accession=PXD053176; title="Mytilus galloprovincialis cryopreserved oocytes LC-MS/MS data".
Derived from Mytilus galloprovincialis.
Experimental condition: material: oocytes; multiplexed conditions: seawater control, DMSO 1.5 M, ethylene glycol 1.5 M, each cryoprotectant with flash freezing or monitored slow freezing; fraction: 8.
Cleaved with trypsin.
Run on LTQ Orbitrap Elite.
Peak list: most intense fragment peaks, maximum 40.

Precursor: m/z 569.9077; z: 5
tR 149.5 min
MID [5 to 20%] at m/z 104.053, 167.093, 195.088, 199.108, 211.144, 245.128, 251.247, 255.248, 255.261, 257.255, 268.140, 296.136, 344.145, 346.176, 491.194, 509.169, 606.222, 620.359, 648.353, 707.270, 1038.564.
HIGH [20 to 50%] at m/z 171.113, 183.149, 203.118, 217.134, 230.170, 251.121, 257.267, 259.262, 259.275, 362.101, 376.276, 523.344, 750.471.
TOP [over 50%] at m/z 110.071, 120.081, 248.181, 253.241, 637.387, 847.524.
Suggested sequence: [+229.1629]-TPFMDDIILSFGHTGHPLNFK[+229.1629]
Conf.: probable
Modified residues: a TMT 6/10/11-plex tag on the N-terminus and a TMT 6/10/11-plex tag on K21
Monoisotopic mass: 2844.5039 Da
Precursor error: -0.6 ppm
Matched intensity: 49%
Backbone bonds with an ion: 5 of 20
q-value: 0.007
Order not fixed by the main ion series: T1-H16
Interpreted peaks: 104.053 (Imm-M); 110.071 (Imm-H); 120.081 (Imm-F); 230.170 (cleaved tag); 296.136 (int GHT); 344.145 (int DDI); 362.101 (int MDD); 376.276 (y1); 491.194 (int PFMD); 509.169 (int FMDD); 523.344 (y2); 606.222 (int PFMDD); 620.359 (y3-NH3); 637.387 (y3); 750.471 (y4); 847.524 (y5)